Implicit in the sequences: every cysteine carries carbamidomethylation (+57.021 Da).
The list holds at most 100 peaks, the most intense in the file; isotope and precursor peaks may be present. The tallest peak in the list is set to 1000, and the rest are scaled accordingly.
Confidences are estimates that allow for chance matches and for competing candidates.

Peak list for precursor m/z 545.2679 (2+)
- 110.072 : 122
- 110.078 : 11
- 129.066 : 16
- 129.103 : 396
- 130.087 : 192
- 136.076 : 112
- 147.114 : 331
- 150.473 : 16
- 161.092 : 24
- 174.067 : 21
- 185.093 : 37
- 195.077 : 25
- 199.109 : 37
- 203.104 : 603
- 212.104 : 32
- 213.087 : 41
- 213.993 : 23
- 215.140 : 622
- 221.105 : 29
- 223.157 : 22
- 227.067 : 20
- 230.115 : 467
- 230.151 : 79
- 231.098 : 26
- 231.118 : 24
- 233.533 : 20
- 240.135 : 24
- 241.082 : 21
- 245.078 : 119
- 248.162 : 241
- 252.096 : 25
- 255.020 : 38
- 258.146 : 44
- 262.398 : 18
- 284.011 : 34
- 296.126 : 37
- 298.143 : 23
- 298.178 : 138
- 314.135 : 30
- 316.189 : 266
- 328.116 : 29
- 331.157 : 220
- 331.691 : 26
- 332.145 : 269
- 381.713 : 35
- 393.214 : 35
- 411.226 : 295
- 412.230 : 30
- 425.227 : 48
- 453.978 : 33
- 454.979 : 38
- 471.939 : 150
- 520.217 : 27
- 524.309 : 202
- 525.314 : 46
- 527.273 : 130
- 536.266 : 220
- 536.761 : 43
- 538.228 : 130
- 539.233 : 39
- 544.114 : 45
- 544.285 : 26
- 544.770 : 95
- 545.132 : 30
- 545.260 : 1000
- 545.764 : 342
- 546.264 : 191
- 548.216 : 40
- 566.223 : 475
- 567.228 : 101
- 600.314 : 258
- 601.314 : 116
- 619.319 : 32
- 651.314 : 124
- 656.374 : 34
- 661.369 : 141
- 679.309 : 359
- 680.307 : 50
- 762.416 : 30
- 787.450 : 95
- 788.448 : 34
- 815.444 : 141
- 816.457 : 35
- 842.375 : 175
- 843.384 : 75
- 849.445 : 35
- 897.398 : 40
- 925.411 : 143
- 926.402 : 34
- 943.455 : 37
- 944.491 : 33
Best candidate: [Gln->pyro-Glu]-QESTHIYTK
Match confidence: 99%
Formula: C48H72N12O17; Theoretical neutral mass: 1088.5138 Da; Precursor error: +6.8 ppm; Cleavages seen: 7 of 8; From protein: Sulfite oxidase, mitochondrial (SUOX, P51687); Residues whose order the peaks leave open: Q1-E2
Peak assignments: y1+ = 147.114 | y2+ = 248.162 | y3+ = 411.226 | y4+ = 524.309 | y5+ = 661.369 | y6+ = 762.416 | y6++ = 381.713 | y7+ = 849.445 | y7++ = 425.227 | b2+ = 241.082 | b3+ = 328.116 | b5+ = 566.223 | b6+ = 679.309 | b7+ = 842.375 | y1-H2O+ = 129.103 | y1-NH3+ = 130.087 | y2-H2O+ = 230.151 | y3-H2O+ = 393.214 | b5-H2O+ = 548.216 | b8-H2O+ = 925.411 | b8-NH3+ = 926.402 | a2+ = 213.087 | a5+ = 538.228 | a6+ = 651.314 | p-H2O++ = 536.266 | H immonium = 110.072 | Y immonium = 136.076 | y3+ 13C = 412.230 | y4+ 13C = 525.314 | a5+ 13C = 539.233 | b5+ 13C = 567.228 | b6+ 13C = 680.307 | b7+ 13C = 843.384

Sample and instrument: The biological source of the sample is Homo sapiens. The data were collected using HCD fragmentation.